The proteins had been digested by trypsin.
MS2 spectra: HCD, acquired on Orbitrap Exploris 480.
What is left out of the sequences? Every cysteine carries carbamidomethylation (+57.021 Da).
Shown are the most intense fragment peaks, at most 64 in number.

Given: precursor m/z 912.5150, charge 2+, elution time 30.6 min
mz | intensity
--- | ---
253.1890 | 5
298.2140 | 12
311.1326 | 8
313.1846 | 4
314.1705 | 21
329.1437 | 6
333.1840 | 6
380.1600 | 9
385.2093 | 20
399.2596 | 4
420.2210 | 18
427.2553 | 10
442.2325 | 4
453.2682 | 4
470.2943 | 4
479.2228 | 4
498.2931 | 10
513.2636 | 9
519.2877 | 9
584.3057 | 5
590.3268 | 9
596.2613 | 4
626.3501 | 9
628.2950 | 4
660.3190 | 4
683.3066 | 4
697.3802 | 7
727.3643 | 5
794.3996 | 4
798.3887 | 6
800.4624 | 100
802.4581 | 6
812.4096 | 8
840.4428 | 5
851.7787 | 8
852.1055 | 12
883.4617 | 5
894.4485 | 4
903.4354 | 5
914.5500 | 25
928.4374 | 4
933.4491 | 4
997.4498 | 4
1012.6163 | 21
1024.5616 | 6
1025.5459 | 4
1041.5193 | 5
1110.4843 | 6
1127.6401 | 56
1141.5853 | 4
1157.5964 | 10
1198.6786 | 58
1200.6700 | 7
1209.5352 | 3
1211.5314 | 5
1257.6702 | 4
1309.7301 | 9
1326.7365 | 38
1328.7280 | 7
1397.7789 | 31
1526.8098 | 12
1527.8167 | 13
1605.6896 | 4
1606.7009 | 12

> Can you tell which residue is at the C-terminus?
Arginine, i.e. R.

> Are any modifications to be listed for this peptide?
No modifications to list.

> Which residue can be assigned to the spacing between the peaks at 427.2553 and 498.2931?
A gap of 71.0378 fits alanine (A), residue mass 71.0371.

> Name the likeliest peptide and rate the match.
LAIEAQADVLPLAVSGTR
Chance of being right: 99%

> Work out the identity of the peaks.
mz,ion
298.2140,b3
311.1326,EAQ-H2O internal
314.1705,AIE internal
329.1437,EAQ internal
333.1840,y3
385.2093,AIEA internal
399.2596,a4
420.2210,y4
427.2553,b4
442.2325,IEAQ internal
470.2943,a5
498.2931,b5
519.2877,y5
590.3268,y6
626.3501,b6
697.3802,b7
794.3996,b8-H2O
800.4624,y8
812.4096,b8
894.4485,b9-NH3
1012.6163,y10
1024.5616,b10
1127.6401,y11
1198.6786,y12
1309.7301,y13-NH3
1326.7365,y13
1397.7789,y14
1526.8098,y15
1527.8167,y15 isotope

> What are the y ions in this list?
y3, y4, y5, y6, y8, y10, y11, y12, y13, y14 and y15.

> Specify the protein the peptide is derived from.
1-acyl-sn-glycerol-3-phosphate acyltransferase (HNV28_32710, A0A7Y4MUT6), residues 177 to 194 (not unique: other genes encoding it, 1).

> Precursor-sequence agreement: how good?
From the calculated m/z, 912.5149, an error of +0.1 ppm follows.